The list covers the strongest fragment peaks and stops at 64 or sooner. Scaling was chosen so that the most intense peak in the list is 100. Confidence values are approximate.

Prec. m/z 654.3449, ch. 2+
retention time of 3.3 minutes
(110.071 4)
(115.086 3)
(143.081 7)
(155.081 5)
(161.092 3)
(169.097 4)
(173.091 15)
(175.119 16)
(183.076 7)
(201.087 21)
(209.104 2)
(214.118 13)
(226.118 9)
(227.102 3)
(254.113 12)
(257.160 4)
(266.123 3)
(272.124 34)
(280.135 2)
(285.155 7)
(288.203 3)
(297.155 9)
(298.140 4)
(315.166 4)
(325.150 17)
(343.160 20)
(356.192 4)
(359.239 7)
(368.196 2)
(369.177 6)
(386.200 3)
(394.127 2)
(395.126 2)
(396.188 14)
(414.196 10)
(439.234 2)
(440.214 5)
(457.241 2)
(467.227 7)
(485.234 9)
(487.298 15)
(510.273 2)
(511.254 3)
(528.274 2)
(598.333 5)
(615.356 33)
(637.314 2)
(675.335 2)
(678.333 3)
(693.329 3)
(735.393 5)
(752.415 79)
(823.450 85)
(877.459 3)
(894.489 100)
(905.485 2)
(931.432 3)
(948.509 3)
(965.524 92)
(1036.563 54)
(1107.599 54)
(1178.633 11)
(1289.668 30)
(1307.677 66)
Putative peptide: EAAAAAAHQQALR [99%]
Molecular formula: C54H90N20O18
Precursor mass error: +0.8 ppm
Intensity explained: 89%
Bond coverage: 12 of 12
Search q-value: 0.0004
Observed mass: 1306.675 Da
Stretches of unproven order: none
Annotation: 110.071 H immonium, 115.086 int. AA-CO, 143.081 int. AA, 173.091 a2+, 175.119 y1+, 183.076 b2-H2O+, 201.087 b2+, 209.104 int. AH, 214.118 int. AAA, 254.113 b3-H2O+, 266.123 int. HQ, 272.124 b3+, 285.155 int. AAAA, 288.203 y2+, 315.166 a4+, 325.150 b4-H2O+, 343.160 b4+, 359.239 y3+, 368.196 y6-NH3++, 386.200 a5+, 396.188 b5-H2O+, 414.196 b5+, 439.234 y8-NH3++, 457.241 a6+, 467.227 b6-H2O+, 485.234 b6+, 487.298 y4+, 510.273 y10-NH3++, 598.333 y5-NH3+, 615.356 y5+, 693.329 b8+, 735.393 y6-NH3+, 752.415 y6+, 823.450 y7+, 877.459 y8-NH3+, 894.489 y8+, 931.432 b10-H2O+, 965.524 y9+, 1036.563 y10+, 1107.599 y11+, 1178.633 y12+, 1307.677 p+

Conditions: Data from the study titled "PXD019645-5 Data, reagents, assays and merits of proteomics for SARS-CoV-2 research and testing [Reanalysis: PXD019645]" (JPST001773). Cell lysate digested and fractionated offline (about 48 fractions); fractions analysed by LC-MS/MS on an Orbitrap Fusion Lumos, processed with MaxQuant. Enzyme: trypsin. Note that the instrument was Orbitrap Fusion Lumos.